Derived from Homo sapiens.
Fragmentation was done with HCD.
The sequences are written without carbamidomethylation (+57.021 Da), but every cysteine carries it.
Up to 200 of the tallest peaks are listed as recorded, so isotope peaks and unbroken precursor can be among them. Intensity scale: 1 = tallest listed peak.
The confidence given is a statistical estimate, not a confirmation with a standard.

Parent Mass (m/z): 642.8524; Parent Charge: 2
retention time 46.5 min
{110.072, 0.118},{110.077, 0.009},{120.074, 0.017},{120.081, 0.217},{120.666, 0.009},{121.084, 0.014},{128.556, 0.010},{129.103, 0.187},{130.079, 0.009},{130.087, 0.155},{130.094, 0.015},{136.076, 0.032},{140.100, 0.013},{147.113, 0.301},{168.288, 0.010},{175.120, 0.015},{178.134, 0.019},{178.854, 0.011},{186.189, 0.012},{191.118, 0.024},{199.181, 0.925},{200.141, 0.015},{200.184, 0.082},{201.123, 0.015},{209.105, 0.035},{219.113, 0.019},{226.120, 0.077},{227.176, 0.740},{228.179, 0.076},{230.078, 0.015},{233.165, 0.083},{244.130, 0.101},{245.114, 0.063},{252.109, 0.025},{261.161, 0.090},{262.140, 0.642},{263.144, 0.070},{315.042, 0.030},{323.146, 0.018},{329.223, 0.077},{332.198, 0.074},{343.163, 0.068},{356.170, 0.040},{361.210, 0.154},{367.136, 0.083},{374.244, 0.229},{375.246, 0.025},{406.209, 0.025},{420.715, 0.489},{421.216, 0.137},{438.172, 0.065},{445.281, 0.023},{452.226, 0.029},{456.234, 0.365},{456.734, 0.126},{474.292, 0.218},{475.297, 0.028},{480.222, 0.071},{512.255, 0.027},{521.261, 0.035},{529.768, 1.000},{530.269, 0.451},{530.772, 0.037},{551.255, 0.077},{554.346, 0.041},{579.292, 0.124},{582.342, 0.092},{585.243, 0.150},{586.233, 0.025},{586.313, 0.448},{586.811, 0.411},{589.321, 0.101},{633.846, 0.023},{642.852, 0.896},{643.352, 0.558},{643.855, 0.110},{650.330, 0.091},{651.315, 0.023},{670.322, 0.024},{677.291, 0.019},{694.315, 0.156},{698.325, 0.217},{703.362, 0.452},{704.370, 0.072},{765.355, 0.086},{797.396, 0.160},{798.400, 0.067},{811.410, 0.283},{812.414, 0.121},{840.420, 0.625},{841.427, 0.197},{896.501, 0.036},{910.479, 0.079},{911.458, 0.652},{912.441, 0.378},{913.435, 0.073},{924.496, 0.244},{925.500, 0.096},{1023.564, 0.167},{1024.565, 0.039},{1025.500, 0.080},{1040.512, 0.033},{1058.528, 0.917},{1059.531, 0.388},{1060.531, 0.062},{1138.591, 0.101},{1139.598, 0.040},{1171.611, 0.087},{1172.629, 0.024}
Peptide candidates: {"ILFAHNDLVDK": "99%"}
Chemical formula: C59H93N15O17
Cleavages seen: 10 of 10
Species: Homo sapiens
Neutral mass: 1283.690 Da
Identified fragments: immonium H = 110.072, immonium F = 120.081, immonium F iso1 = 121.084, y1-18 = 129.103, y1-17 = 130.087, y1 = 147.113, int. FA-28 = 191.118, a2 = 199.181, a2 iso1 = 200.184, int. AH = 209.105, int. FA = 219.113, b2 = 227.176, b2 iso1 = 228.179, int. ND = 230.078, int. LF-28 = 233.165, y2-18 = 244.130, y2-17 = 245.114, int. HN = 252.109, int. LF = 261.161, y2 = 262.140, y2 iso1 = 263.144, int. AHN = 323.146, int. LFA = 332.198, int. NDL = 343.163, int. FAH = 356.170, y3 = 361.210, int. HND = 367.136, b3 = 374.244, b3 iso1 = 375.246, b7^2 = 406.209, y7^2 = 420.715, y7^2 iso1 = 421.216, int. AHND = 438.172, b4 = 445.281, y8^2 = 456.234, y8^2 iso1 = 456.734, y4 = 474.292, y4 iso1 = 475.297, int. HNDL = 480.222, y9^2 = 529.768, y9^2 iso1 = 530.269, y9^2 iso2 = 530.772, a5 = 554.346, b5 = 582.342, y10^2 = 586.313, y10^2 iso1 = 586.811, y5 = 589.321, parent-18^2 = 633.846, parent^2 = 642.852, parent^2 iso1 = 643.352, parent^2 iso2 = 643.855, y6 = 703.362, y6 iso1 = 704.370, b7 = 811.410, b7 iso1 = 812.414, y7 = 840.420, y7 iso1 = 841.427, a8 = 896.501, y8 = 911.458, b8 = 924.496, b8 iso1 = 925.500, b9 = 1023.564, b9 iso1 = 1024.565, y9-18 = 1040.512, y9 = 1058.528, y9 iso1 = 1059.531, y9 iso2 = 1060.531, b10 = 1138.591, b10 iso1 = 1139.598, y10 = 1171.611